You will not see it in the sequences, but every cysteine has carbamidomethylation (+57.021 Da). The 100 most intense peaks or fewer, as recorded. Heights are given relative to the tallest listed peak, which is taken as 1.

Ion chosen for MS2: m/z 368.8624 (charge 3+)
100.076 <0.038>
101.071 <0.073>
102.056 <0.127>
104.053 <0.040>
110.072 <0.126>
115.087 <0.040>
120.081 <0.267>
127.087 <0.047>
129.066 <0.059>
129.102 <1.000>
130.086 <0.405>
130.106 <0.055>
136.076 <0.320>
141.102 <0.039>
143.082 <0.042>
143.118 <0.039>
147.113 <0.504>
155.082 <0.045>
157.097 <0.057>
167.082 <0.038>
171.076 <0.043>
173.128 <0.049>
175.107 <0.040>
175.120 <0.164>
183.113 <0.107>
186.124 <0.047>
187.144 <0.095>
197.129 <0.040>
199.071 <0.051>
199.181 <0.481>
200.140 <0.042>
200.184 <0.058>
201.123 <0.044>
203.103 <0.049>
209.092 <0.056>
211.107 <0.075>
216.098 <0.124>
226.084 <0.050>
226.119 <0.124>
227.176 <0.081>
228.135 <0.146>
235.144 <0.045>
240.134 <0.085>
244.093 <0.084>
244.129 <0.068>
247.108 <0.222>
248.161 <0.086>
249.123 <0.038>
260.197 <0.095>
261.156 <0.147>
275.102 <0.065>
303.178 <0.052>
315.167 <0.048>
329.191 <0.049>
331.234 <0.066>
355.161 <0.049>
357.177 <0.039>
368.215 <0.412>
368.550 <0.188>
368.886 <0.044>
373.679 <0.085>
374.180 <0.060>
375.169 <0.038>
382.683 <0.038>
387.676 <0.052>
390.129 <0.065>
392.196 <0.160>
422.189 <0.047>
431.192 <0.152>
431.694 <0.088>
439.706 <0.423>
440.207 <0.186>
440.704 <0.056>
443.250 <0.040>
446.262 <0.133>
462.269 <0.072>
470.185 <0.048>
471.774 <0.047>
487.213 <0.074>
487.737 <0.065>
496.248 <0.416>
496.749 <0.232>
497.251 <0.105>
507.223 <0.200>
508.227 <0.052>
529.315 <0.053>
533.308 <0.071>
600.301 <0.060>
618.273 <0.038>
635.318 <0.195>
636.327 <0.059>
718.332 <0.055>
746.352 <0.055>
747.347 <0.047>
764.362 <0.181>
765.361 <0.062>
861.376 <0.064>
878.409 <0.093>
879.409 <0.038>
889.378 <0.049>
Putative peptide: LLNEKDMNK (0.99)
PTMs: none | Theoretical neutral mass: 1103.5645 Da | Precursor error: +0.8 ppm | Explained intensity: 54% | Backbone bonds with an ion: 8 of 8 | Protein: Wings apart-like protein homolog (WAPL, Q7Z5K2) | Position in protein: 759-767 | Species: Homo sapiens | Neutral mass: 1103.565 Da | Order not shown by the fragments: none
Peak labels:
y1-H2O+	129.10
y1+	147.11
a2+	199.18
y7++	439.71
y8++	496.25
y1-NH3+	130.09
y8++ 13C	496.75
y4+	507.22
y5+	635.32
y7++ 13C	440.21
y6+	764.36
y3+	392.20
y7-NH3++	431.19
y2+	261.16
immonium E	102.06
y8++ 13C2	497.25
y7+	878.41
y7-NH3++ 13C	431.69
y6-H2O++	373.68
b2+	227.18
internal NEKD	487.21
y2-NH3+	244.13
y8-NH3++	487.74
y7-NH3+	861.38
y6+ 13C	765.36
y6-H2O++ 13C	374.18
y5+ 13C	636.33
a2+ 13C	200.18
y1-H2O+ 13C	130.11
y6-H2O+	746.35
y4+ 13C	508.23
immonium M	104.05
internal LNE	357.18
y3-NH3+	375.17
y7+ 13C	879.41
y6++	382.68

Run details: The sample comes from Homo sapiens. Conditions of this sample: strain: HEK293T; medium: DMEM with 10% fetal calf serum and 2 mM glutamine; method: Q Exactive, HCD, label-free. Protease: trypsin. The method of fragmentation was HCD.